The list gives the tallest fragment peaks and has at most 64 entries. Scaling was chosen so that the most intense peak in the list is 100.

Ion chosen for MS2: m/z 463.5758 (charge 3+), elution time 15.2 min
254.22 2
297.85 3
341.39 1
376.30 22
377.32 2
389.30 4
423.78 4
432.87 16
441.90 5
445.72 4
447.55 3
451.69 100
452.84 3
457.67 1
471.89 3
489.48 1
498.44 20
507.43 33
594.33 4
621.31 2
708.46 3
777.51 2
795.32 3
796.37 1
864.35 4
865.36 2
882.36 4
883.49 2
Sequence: (tmt)-DFESSSMK(tmt)
How sure: 99%
Other contenders: nothing close
PTMs: a TMT 6/10/11-plex tag on the N-terminus and a TMT 6/10/11-plex tag on K8
Monoisotopic mass: 1387.7059 Da
Explained intensity: 52%
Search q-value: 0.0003
Source protein: E3 ubiquitin-protein ligase RBBP6 (RBBP6, Q7Z6E9)
Location: 1159-1166
Organism: Homo sapiens
Measured neutral mass: 1387.706 Da
Order not fixed by the main ion series: D1-E3
Peaks accounted for:
* 254.22 = y2(2+)
* 297.85 = y3(2+)
* 376.30 = y1
* 377.32 = y1 iso1
* 389.30 = b5-H2O(2+)
* 432.87 = b6-H2O(2+)
* 441.90 = b6(2+)
* 498.44 = b7-H2O(2+)
* 507.43 = b7(2+) or y2
* 594.33 = y3
* 621.31 = b3
* 708.46 = b4
* 795.32 = b5
* 796.37 = b5 iso1
* 864.35 = b6-H2O
* 865.36 = b6-H2O iso1
* 882.36 = b6
* 883.49 = b6 iso1

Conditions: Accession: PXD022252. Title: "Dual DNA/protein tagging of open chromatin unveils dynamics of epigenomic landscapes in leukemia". organism=Homo sapiens. The sample: material: nuclear lysate; extract: streptavidin enrichment of biotin-tagged chromatin proteins. Enzymatic digestion was performed using trypsin. The instrument in this experiment was LTQ Orbitrap; ions were fragmented by CID. Low-resolution MS/MS; allow 0.5 m/z on fragment masses.